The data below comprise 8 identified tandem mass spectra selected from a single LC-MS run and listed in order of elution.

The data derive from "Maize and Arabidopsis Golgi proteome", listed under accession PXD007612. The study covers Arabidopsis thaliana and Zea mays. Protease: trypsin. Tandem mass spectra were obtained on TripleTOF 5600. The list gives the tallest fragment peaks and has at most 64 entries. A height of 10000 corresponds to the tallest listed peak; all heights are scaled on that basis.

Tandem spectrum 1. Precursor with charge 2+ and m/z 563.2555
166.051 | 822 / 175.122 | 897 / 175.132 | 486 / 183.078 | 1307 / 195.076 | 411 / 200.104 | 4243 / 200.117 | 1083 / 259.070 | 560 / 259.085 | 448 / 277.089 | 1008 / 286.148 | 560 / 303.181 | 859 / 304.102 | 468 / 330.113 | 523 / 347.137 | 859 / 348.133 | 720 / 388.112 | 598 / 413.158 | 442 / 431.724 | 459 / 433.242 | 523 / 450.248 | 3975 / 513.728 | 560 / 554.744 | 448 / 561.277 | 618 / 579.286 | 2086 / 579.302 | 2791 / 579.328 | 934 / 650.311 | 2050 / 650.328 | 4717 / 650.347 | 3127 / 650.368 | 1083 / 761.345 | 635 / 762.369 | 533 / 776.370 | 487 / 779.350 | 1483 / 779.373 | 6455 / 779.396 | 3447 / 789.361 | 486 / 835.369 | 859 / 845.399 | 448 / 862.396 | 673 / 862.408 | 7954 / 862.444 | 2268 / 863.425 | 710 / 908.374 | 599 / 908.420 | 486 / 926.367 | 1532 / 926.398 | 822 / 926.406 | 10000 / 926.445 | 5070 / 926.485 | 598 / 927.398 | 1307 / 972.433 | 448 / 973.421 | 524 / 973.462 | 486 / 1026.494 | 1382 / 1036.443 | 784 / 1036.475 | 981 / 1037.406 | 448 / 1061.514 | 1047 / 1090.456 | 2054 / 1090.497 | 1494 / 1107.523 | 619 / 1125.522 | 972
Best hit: AQM[+15.9949]EAEFQR
P(correct): 0.99
Not ruled out: none close
Molecular formula: C46H72N14O17S
Cleavages seen: 7 of 8
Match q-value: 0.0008
Observed mass: 1124.496 Da
Order taken from the database: A1-Q2
Peak identities: y7+ at 926.41 | y7-CH4SO+ at 862.41 | y6+ at 779.37 | y5+ at 650.33 | b2+ at 200.10 | y3+ at 450.25 | y4+ at 579.29 | b2-NH3+ at 183.08 | y7+ isotope at 927.40 | internal-M[+15.9949]E at 277.09 | y1+ at 175.12 | y2+ at 303.18 | b3+ at 347.14 | y7-CH4SO+ isotope at 863.43 | y4-H2O+ at 561.28 | y2-NH3+ at 286.15 | b3-NH3+ at 330.11 | precursor-NH3++ at 554.74

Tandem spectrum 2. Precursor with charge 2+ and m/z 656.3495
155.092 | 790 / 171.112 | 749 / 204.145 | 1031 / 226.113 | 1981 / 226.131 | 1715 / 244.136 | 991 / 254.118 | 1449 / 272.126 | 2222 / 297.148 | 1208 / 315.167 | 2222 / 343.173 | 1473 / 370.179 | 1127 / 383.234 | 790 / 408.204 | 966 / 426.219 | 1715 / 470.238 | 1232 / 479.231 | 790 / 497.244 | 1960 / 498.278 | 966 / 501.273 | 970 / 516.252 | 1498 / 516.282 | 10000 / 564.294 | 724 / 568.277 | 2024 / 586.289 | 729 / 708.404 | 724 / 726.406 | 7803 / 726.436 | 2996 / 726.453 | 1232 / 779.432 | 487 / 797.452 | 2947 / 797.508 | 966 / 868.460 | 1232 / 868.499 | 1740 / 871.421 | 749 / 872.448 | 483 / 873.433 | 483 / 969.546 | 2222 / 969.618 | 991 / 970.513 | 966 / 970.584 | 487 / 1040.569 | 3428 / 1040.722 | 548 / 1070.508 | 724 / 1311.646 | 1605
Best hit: EAAATAAPLPSQGK
P(correct): 0.90
Not ruled out: none close
Molecular formula: C56H94N16O20
Cleavages seen: 6 of 13
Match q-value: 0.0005
Observed mass: 1310.684 Da
Order taken from the database: E1-A3, P8-L9, P10-K14
Peak identities: y5+ at 516.28 | y11+ at 1040.57 | y8+ at 797.45 | b3+ at 272.13 | y3-NH3+ at 315.17 | y10+ at 969.55 | b7-H2O+ at 568.28 | b6-H2O+ at 497.24 | y9+ at 868.50 | b3-H2O+ at 254.12 | internal-PSQG at 370.18 | a3+ at 244.14 | y5-H2O+ at 498.28 | b7+ at 586.29 | y7-H2O+ at 708.40

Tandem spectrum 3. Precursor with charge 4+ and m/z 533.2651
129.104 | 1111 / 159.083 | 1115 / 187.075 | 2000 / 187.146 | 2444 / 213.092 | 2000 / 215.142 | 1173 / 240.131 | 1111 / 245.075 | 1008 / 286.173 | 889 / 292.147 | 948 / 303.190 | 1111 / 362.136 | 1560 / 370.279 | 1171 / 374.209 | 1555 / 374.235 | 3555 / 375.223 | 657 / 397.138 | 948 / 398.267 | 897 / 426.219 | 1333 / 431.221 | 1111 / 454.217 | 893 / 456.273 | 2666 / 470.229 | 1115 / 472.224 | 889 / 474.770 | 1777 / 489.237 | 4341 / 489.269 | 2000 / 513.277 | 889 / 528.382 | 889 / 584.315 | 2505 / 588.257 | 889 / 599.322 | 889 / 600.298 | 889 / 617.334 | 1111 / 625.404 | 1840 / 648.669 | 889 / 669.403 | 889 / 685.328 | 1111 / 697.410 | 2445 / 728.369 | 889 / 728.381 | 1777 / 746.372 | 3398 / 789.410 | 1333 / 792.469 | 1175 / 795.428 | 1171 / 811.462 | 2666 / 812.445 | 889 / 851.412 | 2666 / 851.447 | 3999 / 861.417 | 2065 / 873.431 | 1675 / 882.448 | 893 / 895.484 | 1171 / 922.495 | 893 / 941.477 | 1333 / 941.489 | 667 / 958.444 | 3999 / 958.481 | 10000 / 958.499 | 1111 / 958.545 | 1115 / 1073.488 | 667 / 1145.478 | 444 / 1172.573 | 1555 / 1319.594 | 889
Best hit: DAIRQLNM[+15.9949]VDPDEKDAAGR
P(correct): 0.99
Not ruled out: none close
Molecular formula: C86H144N28O33S
Cleavages seen: 13 of 18
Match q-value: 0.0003
Observed mass: 2129.031 Da
Order taken from the database: D1-A2, I3-R4, A16-R19
Peak identities: b8+ at 958.48 | y5+ at 489.24 | y9+ at 958.44 | y7+ at 746.37 | b4+ at 456.27 | b7+ at 811.46 | b5+ at 584.32 | b6+ at 697.41 | y8+ at 861.42 | b2+ at 187.08 | internal-M[+15.9949]VD at 362.14 | y4+ at 374.21 | b10+ at 1172.57 | b8-NH3+ at 941.48 | a2+ at 159.08 | internal-PDEK at 470.23 | y8++ at 431.22 | y6+ at 617.33 | internal-DE at 245.08 | y5-NH3+ at 472.22 | y6-H2O+ at 599.32 | y6-NH3+ at 600.30 | y17+++ at 648.67 | a6+ at 669.40 | y7-H2O+ at 728.37 | y12+ at 1319.59 | y10+ at 1073.49

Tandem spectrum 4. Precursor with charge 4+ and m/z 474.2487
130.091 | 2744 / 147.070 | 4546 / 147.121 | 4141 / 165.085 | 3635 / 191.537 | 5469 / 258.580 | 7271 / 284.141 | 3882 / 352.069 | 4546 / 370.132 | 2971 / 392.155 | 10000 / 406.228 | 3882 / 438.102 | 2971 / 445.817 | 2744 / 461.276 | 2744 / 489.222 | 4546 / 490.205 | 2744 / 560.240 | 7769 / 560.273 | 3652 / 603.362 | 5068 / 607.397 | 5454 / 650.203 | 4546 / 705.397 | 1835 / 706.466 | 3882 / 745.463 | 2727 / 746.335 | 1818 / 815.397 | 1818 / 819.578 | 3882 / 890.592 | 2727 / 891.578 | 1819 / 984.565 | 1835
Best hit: FEDPAEGEEALVGKFKK
P(correct): 0.90
Not ruled out: none close
Molecular formula: C86H132N20O28
Cleavages seen: 6 of 16
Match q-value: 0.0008
Observed mass: 1892.966 Da
Order taken from the database: F1-D3, P4-A5, G7-E9, A10-L11, G13-K17
Peak identities: b3+ at 392.16 | b5+ at 560.24 | y5+ at 607.40 | y11++ at 603.36 | y6+ at 706.47 | y1-NH3+ at 130.09 | y8+ at 890.59

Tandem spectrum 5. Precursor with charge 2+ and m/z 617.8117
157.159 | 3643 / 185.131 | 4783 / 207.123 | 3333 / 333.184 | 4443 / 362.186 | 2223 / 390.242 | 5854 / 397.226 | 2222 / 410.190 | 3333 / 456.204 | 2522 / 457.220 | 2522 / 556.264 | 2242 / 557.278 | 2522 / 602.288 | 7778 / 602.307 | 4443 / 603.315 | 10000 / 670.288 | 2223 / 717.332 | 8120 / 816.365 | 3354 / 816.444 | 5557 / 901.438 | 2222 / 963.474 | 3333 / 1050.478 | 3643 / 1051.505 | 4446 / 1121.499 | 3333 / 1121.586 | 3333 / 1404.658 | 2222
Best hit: IASFVDPDGWK
P(correct): 0.99
Not ruled out: none close
Molecular formula: C58H83N13O17
Cleavages seen: 7 of 10
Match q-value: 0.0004
Observed mass: 1233.609 Da
Order taken from the database: P7-G9, W10-K11
Peak identities: y6+ at 717.33 | y5+ at 602.29 | b2+ at 185.13 | y2+ at 333.18 | y9+ at 1050.48 | y7+ at 816.37 | y8+ at 963.47 | y10+ at 1121.50

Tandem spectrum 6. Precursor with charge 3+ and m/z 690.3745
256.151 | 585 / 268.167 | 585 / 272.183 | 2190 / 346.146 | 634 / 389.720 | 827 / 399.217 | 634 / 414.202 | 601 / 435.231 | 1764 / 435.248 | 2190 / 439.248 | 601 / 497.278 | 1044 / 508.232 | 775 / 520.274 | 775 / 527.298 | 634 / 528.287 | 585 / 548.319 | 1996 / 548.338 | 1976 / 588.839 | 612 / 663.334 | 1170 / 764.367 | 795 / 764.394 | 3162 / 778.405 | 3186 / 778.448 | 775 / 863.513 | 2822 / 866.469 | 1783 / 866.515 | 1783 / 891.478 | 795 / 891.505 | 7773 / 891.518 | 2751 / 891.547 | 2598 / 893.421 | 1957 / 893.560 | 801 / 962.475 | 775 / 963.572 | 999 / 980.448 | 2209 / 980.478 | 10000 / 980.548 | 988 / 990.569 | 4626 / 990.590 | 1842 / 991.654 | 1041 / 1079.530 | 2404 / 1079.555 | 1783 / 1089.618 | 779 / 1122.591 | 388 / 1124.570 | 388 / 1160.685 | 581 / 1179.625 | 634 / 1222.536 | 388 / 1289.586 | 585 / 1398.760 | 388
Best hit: GAERLPPGIVVSETDLYPR
P(correct): 0.99
Not ruled out: none close
Molecular formula: C92H149N25O29
Cleavages seen: 11 of 18
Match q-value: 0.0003
Observed mass: 2068.102 Da
Order taken from the database: G1-R4, P6-G8, Y17-R19
Peak identities: y8+ at 980.48 | b9+ at 891.51 | b10+ at 990.57 | b8+ at 778.41 | y6+ at 764.39 | a9+ at 863.51 | y9+ at 1079.53 | y4+ at 548.32 | y7+ at 893.42 | y3+ at 435.23 | y5+ at 663.33 | b8++ at 389.72 | b11+ at 1089.62 | y8-H2O+ at 962.48 | b5+ at 527.30 | b12++ at 588.84 | b4+ at 414.20 | internal-PGI at 268.17

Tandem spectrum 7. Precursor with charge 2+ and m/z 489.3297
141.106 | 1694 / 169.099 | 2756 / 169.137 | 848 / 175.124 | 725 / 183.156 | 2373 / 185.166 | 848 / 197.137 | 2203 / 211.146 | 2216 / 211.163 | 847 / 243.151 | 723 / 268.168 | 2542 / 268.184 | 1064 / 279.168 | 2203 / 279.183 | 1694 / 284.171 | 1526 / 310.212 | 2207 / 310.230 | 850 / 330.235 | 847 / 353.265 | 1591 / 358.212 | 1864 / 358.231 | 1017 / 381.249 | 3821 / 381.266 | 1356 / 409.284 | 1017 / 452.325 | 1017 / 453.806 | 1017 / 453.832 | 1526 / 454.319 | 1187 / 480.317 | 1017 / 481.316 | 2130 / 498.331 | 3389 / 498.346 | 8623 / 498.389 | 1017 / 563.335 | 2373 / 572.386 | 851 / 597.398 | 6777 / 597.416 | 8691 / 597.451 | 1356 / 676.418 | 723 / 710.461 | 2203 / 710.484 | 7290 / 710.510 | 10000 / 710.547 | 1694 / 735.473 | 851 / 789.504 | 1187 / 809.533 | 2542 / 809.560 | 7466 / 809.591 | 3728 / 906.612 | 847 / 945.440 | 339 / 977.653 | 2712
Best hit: APVIVPLLR
P(correct): 0.99
Not ruled out: none close
Molecular formula: C47H84N12O10
Cleavages seen: 6 of 8
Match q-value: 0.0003
Observed mass: 976.645 Da
Order taken from the database: P6-L8
Peak identities: y5+ at 597.42 | y4+ at 498.35 | y7+ at 809.56 | y6+ at 710.48 | b4+ at 381.25 | b2+ at 169.10 | precursor+ at 977.65 | b3+ at 268.17 | internal-PL at 211.15 | internal-PVI at 310.21 | y4-NH3+ at 481.32 | a2+ at 141.11 | internal-PVIV at 409.28 | a5+ at 452.33 | y8++ at 453.81 | b5+ at 480.32 | y8+ at 906.61 | y1+ at 175.12

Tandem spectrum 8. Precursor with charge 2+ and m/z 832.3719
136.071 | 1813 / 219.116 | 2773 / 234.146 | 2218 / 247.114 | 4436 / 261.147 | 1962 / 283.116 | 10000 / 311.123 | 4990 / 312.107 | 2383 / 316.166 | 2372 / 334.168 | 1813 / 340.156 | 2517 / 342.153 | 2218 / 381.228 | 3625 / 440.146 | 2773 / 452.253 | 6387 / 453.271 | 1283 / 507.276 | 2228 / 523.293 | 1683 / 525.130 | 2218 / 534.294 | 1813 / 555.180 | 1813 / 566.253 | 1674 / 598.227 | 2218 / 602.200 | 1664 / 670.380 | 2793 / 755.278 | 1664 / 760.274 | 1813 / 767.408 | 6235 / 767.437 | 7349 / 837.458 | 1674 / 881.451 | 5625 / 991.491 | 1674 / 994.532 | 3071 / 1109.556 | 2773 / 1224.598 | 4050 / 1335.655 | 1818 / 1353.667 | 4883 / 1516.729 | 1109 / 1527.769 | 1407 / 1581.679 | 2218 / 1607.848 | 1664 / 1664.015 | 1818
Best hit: M[+15.9949]YEDDINPFAAFSK
P(correct): 0.99
Not ruled out: none close
Molecular formula: C75H106N16O25S
Cleavages seen: 12 of 13
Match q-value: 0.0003
Observed mass: 1662.729 Da
Order taken from the database: S13-K14
Peak identities: a2+ at 283.12 | y4+ at 452.25 | y7+ at 767.41 | y8+ at 881.45 | y12+ at 1353.67 | b2-CH4SO+ at 247.11 | y11+ at 1224.60 | y3+ at 381.23 | y9+ at 994.53 | y6+ at 670.38 | internal-FA at 219.12 | b3+ at 440.15 | y10+ at 1109.56 | internal-PFA at 316.17 | y2+ at 234.15 | y12-H2O+ at 1335.66 | b4+ at 555.18 | y5+ at 523.29 | y13+ at 1516.73